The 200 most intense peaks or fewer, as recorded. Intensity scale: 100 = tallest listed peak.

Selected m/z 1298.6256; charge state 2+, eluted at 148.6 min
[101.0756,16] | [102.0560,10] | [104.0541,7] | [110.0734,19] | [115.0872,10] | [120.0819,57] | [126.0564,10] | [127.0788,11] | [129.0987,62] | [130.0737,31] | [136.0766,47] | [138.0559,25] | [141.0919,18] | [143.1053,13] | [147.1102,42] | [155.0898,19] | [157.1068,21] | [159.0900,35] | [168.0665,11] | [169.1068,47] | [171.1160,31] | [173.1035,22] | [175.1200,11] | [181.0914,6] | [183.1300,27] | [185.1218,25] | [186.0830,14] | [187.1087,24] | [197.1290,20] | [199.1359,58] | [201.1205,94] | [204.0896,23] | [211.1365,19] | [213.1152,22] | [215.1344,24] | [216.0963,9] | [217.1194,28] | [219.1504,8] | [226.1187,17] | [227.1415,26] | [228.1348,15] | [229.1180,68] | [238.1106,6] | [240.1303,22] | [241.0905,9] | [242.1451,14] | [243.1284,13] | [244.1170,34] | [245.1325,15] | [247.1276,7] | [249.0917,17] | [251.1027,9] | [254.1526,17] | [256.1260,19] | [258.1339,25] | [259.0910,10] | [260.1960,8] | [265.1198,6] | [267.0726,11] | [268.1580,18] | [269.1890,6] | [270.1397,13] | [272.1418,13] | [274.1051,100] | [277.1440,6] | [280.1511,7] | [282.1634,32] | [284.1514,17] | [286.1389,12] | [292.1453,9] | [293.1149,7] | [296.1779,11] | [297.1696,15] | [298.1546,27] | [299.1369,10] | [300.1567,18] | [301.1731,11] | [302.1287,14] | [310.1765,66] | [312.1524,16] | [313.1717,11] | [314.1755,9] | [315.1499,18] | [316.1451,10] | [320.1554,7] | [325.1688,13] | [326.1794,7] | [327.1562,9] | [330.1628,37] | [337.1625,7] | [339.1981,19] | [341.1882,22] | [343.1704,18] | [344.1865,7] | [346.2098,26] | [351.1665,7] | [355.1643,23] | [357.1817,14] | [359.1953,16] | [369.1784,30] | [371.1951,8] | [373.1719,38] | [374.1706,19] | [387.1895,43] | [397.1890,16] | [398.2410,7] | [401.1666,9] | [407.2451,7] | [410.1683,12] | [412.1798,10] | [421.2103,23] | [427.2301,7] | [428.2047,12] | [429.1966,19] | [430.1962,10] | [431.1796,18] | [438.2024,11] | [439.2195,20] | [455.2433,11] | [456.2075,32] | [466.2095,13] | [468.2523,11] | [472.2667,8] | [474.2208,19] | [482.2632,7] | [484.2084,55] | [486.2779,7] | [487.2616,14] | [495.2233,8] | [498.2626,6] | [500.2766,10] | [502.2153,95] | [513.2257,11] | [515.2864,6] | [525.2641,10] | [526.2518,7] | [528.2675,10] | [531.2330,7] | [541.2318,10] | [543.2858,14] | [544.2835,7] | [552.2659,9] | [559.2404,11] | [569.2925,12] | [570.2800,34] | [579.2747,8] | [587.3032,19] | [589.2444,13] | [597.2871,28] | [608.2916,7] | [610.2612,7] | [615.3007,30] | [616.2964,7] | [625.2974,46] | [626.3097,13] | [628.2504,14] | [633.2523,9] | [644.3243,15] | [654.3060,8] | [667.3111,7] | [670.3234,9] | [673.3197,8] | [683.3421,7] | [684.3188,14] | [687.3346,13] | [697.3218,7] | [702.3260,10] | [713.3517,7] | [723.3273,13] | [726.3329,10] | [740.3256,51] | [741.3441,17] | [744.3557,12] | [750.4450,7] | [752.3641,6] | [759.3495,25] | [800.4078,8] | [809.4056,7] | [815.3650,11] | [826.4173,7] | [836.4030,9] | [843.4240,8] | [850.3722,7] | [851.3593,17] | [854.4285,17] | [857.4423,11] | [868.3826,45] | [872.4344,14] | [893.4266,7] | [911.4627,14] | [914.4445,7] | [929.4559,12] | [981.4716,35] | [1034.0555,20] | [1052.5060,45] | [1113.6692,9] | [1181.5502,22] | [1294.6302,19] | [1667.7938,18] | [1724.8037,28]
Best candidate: DLTGDISGLGPFELEALQDWEYK
Conf.: confident
Formula: C118H174N26O40
Monoisotopic mass: 2595.2381 Da
Matched intensity: 41%
Bonds covered: 19 of 22
Order not shown by the fragments: D1-L2, P11-E13
Explained peaks:
147.11: y1
310.18: y2
439.22: y3
625.30: y4
740.33: y5
868.38: y6
981.47: y7
1052.51: y8
1181.55: y9
1294.63: y10
1667.79: y13
1724.80: y14
229.12: b2
330.16: b3
387.19: b4
502.22: b5
615.30: b6
702.33: b7
759.35: b8
872.43: b9
929.46: b10
421.21: y3-H2O
850.37: y6-H2O
851.36: y6-NH3
312.15: b3-H2O
369.18: b4-H2O
484.21: b5-H2O
597.29: b6-H2O
684.32: b7-H2O
741.34: b8-H2O
854.43: b9-H2O
201.12: a2
359.20: a4
474.22: a5
587.30: a6
228.13: GLG internal
265.12: EY-CO internal
274.11: TGD internal
286.14: GDI internal
293.11: EY internal
373.17: GDIS internal
374.17: PFE internal
616.30: PFELE internal
687.33: PFELEA internal
102.06: immonium E
120.08: immonium F
136.08: immonium Y
159.09: immonium W

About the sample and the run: Species: Solanum tuberosum. Digestion was done with trypsin. Data acquired on Q Exactive.